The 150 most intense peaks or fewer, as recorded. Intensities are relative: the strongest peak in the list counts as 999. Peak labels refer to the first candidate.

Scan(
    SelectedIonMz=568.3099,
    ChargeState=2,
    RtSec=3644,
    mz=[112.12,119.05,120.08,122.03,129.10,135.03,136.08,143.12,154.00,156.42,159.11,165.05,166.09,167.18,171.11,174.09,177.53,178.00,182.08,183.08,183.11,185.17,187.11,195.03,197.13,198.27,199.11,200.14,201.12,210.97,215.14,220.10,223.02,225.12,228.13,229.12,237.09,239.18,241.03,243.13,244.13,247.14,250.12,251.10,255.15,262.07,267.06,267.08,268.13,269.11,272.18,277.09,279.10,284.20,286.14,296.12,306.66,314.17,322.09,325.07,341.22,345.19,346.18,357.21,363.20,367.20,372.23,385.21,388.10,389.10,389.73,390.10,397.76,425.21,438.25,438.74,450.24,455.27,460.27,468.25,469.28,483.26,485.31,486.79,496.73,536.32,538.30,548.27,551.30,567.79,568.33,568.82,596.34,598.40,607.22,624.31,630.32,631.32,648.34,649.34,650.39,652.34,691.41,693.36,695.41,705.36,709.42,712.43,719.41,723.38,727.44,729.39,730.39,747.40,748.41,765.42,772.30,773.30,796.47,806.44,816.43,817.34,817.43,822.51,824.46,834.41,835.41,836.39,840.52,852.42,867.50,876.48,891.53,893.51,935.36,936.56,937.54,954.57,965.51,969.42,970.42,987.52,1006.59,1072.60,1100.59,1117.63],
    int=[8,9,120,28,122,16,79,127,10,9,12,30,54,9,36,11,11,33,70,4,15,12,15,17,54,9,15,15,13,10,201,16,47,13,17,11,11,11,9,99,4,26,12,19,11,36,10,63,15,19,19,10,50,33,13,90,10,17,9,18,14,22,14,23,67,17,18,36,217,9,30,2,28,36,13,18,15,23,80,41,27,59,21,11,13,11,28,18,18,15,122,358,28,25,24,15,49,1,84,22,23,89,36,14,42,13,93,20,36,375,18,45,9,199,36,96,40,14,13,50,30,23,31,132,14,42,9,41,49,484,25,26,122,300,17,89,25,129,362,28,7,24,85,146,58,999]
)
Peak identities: 852.42 y7; 723.38 y6; 965.51 y8; 143.12 a2; 652.34 y5; 136.08 immonium Y; 182.08 y1; 483.26 y8²⁺; 834.41 y7-H2O; 425.21 y3; 171.11 b2; 284.20 b3; 538.30 y4; 867.50 b8; 455.27 ANIR internal; 251.10 y2-H2O; 269.11 y2; 314.17 IEA internal; 835.41 y7-H2O M+1; 183.08 y1 M+1
Candidates: {"AVIEANIRSY": "99%"}
Mods: none
Share of listed intensity explained: 24%
Cleavages seen: 8 of 9
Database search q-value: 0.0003
Observed mass: 1134.605 Da
Residues whose order the peaks leave open: A1-V2
Likely also present: EIKDKLLNY, 2+, precursor 568.32. Ions: 243.13 b2; 296.12 y2; 650.39 y5; 727.44 b6; 765.42 y6; 840.52 b7; 893.51 y7; 954.57 b8; 1006.59 y8

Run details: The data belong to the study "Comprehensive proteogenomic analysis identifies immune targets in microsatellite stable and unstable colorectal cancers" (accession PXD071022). Biological source: Homo sapiens. Sample conditions: material: primary tumor tissue (colon); clinical group: colorectal adenocarcinoma; extract: HLA class I peptides (W6/32 immunoprecipitation). Digestion: none; peptides measured without protease treatment. Instrument for these spectra: Orbitrap Ascend.